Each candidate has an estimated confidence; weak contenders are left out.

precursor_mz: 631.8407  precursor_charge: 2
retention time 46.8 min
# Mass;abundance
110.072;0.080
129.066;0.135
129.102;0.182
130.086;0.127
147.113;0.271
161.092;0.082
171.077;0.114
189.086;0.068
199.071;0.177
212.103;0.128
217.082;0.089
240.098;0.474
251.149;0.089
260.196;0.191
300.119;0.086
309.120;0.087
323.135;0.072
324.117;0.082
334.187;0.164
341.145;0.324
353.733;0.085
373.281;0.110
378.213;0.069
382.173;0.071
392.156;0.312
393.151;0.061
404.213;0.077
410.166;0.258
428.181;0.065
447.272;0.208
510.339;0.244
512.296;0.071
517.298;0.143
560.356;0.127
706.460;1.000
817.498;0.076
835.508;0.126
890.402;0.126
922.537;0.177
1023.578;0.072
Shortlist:
1. [Gln->pyro-Glu]-QQTSEPVHILK	99%
Mods: cyclisation to pyroglutamate on the N-terminus
Formula: C56H91N15O18
Monoisotopic mass: 1261.6667 Da
Precursor error: +0.2 ppm
Matched intensity: 84%
From protein: E3 ubiquitin-protein ligase MYCBP2 (Mycbp2, Q7TPH6)
Protein positions: 1398-1408
Protein's organism: Mus musculus
Observed mass: 1261.667 Da
Stretches of unproven order: Q1-Q2, P6-V7
Assigned peaks:
147.113  y1
260.196  y2
373.281  y3
510.339  y4
706.460  y6
353.733  y6²⁺
835.508  y7
922.537  y8
1023.578  y9
512.296  y9²⁺
240.098  b2
341.145  b3
428.181  b4
890.402  b8
129.102  y1-H2O
130.086  y1-NH3
817.498  y7-H2O
323.135  b3-H2O
324.117  b3-NH3
410.166  b4-H2O
212.103  a2
161.092  internal TS-CO
171.077  internal TS-H2O
189.086  internal TS
199.071  internal SE-H2O
217.082  internal SE
251.149  internal HI
334.187  internal PVH
447.272  internal PVHI
560.356  internal PVHIL
110.072  H immonium

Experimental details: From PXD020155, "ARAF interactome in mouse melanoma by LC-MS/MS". The biological material was derived from Mus musculus. Conditions of this sample: strain: NRAS-mutated mouse melanoma cells; material: cultured melanoma cells; medium: HAM F-12 with 10% fetal bovine serum; extract: anti-ARAF immunoprecipitation, on-bead tryptic digest. Digestion was done with trypsin. The peptide ions were fragmented by HCD; the mass spectrometer was Q Exactive HF-X.